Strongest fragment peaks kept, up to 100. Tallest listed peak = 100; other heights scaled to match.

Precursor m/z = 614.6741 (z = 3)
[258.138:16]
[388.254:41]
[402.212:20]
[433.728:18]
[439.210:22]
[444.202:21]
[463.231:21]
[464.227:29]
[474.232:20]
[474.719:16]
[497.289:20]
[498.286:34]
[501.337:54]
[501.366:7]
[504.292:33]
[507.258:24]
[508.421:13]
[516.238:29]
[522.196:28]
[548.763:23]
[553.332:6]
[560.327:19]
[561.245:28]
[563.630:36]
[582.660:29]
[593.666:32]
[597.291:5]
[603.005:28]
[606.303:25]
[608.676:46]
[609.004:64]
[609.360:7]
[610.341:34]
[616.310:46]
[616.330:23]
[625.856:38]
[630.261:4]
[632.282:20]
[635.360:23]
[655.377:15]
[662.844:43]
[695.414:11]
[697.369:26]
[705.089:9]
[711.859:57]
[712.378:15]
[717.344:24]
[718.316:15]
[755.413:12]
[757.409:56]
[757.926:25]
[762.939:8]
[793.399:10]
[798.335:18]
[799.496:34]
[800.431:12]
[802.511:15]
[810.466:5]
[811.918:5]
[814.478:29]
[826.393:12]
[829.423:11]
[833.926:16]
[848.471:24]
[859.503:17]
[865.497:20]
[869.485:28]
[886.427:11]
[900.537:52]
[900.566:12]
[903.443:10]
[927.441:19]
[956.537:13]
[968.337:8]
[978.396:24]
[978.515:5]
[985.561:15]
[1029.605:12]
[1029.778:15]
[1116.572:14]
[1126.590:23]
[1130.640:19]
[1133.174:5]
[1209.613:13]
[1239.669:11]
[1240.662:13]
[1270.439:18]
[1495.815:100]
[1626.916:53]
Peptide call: NTIFVHTETANLILQK
Match confidence: 99%
Monoisotopic mass: 1841.0047 Da
Precursor error: -2.3 ppm
Explained intensity: 28%
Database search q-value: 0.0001
Source protein: Mannose-1-phosphate guanylyltransferase (GDP) (Fjoh_0355, A5FN33)
Peak assignments:
388.254	y3
463.231	b8-17(2+)
497.289	IFVH internal
501.337	y4
608.676	p-18(3+)
609.004	p-17(3+)
712.378	b6
757.409	y13(2+)
799.496	y7
848.471	b15(2+)
900.566	y8
1029.605	y9
1130.640	y10
1495.815	y13-18
1626.916	y14

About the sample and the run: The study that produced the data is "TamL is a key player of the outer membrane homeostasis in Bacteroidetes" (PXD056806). The sample was taken from Flavobacterium johnsoniae. Sample conditions: medium: CYE medium. The sample was digested using trypsin. Spectra were acquired on timsTOF Pro.